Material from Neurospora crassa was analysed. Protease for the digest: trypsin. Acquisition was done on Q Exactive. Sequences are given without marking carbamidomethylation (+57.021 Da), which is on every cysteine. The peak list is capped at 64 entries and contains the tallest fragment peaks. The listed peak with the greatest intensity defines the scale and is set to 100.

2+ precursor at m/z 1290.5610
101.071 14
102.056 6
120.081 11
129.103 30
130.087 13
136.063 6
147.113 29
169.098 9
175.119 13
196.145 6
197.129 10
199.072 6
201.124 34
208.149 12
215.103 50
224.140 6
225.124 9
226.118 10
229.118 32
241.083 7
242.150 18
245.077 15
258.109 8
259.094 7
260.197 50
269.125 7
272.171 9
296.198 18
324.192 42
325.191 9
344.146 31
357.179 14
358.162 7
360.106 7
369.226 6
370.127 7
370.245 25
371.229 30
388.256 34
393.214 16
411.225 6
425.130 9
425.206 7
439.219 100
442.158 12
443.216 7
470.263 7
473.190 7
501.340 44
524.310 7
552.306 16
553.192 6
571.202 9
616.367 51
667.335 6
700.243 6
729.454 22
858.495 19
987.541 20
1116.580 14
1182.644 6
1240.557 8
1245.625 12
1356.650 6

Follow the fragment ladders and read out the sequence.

Given a precursor m/z of 1290.5610 and a charge of 2+, the neutral mass equals 2579.107 Da.

y ions in order from the C-terminus, measured from water plus a proton (19.018):
y1 147.113: +128.095 = K
y2 260.197: +113.084 = L/I
y3 388.256: +128.059 = Q
y4 501.340: +113.084 = L/I
y5 616.367: +115.027 = D
y6 729.454: +113.087 = L/I
y7 858.495: +129.041 = E
y8 987.541: +129.046 = E
y9 1116.580: +129.039 = E
y10 1245.625: +129.045 = E
From: last y ion; to: whole peptide (MH+); difference: 1334.49 = a stretch that the mass alone does not identify

b series, read from the N-terminus, beginning at a proton (1.007):
b? 225.124: +224.117 = a stretch that the mass alone does not identify
b? 324.192: +99.068 = V
b? 439.219: +115.027 = D
b? 552.306: +113.087 = L/I
b? 667.335: +115.029 = D

Across the two ladders, b 667.335 to the complement of y 1245.625: 668.16 = a stretch that the mass alone does not identify

From these steps alone: <224.117>VDLD<668.16>EEEELDLQLK. Read L as L or I.

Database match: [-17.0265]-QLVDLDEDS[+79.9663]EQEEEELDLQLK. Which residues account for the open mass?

224.117 Da is [-17.0265]-QL, whose residues add up to 224.116.
668.16 Da is EDS[+79.9663]EQ, whose residues add up to 668.169.
Peptide mass: 2579.105 Da (calculated).

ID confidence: 99%
Peak identities: 147.113 is y1, 260.197 is y2, 388.256 is y3, 501.340 is y4, 616.367 is y5, 729.454 is y6, 858.495 is y7, 987.541 is y8, 1116.580 is y9, 1245.625 is y10, 225.124 is b2, 324.192 is b3, 439.219 is b4, 552.306 is b5, 667.335 is b6, 129.103 is y1-H2O, 130.087 is y1-NH3, 370.245 is y3-H2O, 371.229 is y3-NH3, 1356.650 is y11-NH3, 197.129 is a2, 296.198 is a3, 411.225 is a4, 524.310 is a5, 201.124 is DL-CO internal, 215.103 is VD internal, 229.118 is DL internal, 241.083 is EE-H2O internal, 242.150 is LQ internal, 245.077 is DE internal, 258.109 is EQ internal, 259.094 is EE internal, 344.146 is DLD internal, 357.179 is DLQ internal, 358.162 is LDE internal, 360.106 is DED internal, 443.216 is VDLD internal, 470.263 is LDLQ internal, 473.190 is DLDE internal, 101.071 is imm Q, 102.056 is imm E